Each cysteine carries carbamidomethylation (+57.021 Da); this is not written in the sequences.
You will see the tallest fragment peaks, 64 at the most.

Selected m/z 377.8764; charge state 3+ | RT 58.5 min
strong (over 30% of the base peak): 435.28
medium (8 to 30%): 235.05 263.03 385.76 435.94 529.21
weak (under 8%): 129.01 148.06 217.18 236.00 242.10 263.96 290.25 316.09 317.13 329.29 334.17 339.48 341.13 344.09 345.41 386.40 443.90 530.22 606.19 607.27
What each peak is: y4 at 529.21, y5++ at 329.29, y6++ at 385.76, y7++ at 435.28, b2 at 263.03, a2 at 235.05, y4 isotope at 530.22
Peptide matches:
1. DFVLKPQRE, 0.99
PTMs: none | Calculated mass: 1130.6084 Da | Backbone bonds with an ion: 4 of 8 | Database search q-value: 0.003 | Organism: Schizosaccharomyces pombe | Neutral mass: 1130.607 Da | Order not fixed by the main ion series: D1-F2, P6-E9

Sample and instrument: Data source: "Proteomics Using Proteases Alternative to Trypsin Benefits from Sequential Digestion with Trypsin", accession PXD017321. Taxon: Schizosaccharomyces pombe OY26. Recorded for this sample: strain: oy26; material: whole cell lysate; extract: in-gel digest with GluC. Digest: Glu-C. Data were collected with CID fragmentation on LTQ Orbitrap Elite. Fragments were measured at unit resolution, so match them within 0.5 m/z.